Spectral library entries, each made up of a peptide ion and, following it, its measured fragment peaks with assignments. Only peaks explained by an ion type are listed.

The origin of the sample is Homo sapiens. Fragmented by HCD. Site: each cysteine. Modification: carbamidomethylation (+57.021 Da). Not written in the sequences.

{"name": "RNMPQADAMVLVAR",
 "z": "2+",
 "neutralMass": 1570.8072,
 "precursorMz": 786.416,
 "peaks": [[112.088, 5, "immonium R-NH3"], [157.109, 12, "y1-H2O+"], [158.093, 5, "y1-NH3+"], [175.120, 33, "y1+"], [229.131, 10, "y2-NH3+"], [246.157, 5, "y2+"], [254.126, 9, "b2-NH3+"], [271.153, 6, "b2+"], [328.199, 6, "y3-NH3+"], [345.225, 2, "y3+"], [374.198, 7, "a3+"], [385.165, 3, "b3-NH3+"], [402.194, 8, "b3+"], [407.186, 2, "b7++"], [412.183, 4, "int. PQAD"], [441.283, 3, "y4-NH3+"], [442.709, 9, "b8++"], [458.312, 3, "y4+"], [508.229, 8, "b9++"], [557.763, 13, "b10++"], [585.820, 5, "y11++"], [627.304, 3, "b5+"], [698.339, 3, "b6+"], [759.459, 55, "y7+"], [777.413, 8, "p-H2O++"], [777.903, 100, "p-NH3++"], [796.346, 8, "b7-NH3+"], [813.371, 48, "b7+"], [867.384, 2, "b8-NH3+"], [874.484, 5, "y8+"], [884.409, 11, "b8+"], [945.522, 5, "y9+"], [998.428, 3, "b9-NH3+"], [1015.451, 16, "b9+"], [1086.525, 5, "a10+"], [1097.501, 3, "b10-NH3+"], [1114.521, 18, "b10+"], [1170.637, 21, "y11+"], [1227.601, 11, "b11+"], [1298.686, 3, "a12+"], [1301.677, 7, "y12+"], [1326.683, 5, "b12+"], [1369.716, 6, "a13+"], [1397.713, 13, "b13+"], [1415.722, 13, "y13+"]]}
Match confidence: 0.99

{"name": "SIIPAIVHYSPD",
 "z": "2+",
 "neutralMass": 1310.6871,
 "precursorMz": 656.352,
 "peaks": [[110.072, 5, "immonium H"], [136.076, 2, "immonium Y"], [141.103, 8, "int. PA-CO"], [157.098, 2, "int. SP-CO"], [169.098, 13, "int. PA"], [173.129, 100, "a2+"], [183.150, 1, "int. IP-CO"], [185.092, 3, "int. SP"], [201.124, 77, "b2+"], [211.144, 1, "int. IP"], [231.098, 64, "y2+"], [237.135, 8, "int. VH"], [273.135, 3, "int. HY-CO"], [282.182, 11, "int. IPA"], [301.130, 11, "int. HY"], [314.208, 5, "b3+"], [318.130, 7, "y3+"], [350.219, 3, "int. IVH"], [370.152, 3, "int. HYS-H2O"], [381.250, 5, "int. PAIV"], [388.162, 6, "int. HYS"], [400.198, 7, "int. VHY"], [421.257, 2, "int. AIVH"], [487.231, 4, "int. VHYS"], [499.752, 2, "y9++"], [513.285, 2, "int. IVHY"], [518.310, 13, "int. PAIVH"], [618.252, 6, "y5+"], [681.373, 15, "int. PAIVHY"], [717.320, 2, "y6+"], [830.405, 2, "y7+"], [901.442, 3, "y8+"], [980.486, 1, "y9-H2O+"], [998.496, 7, "y9+"]]}
Match confidence: 0.99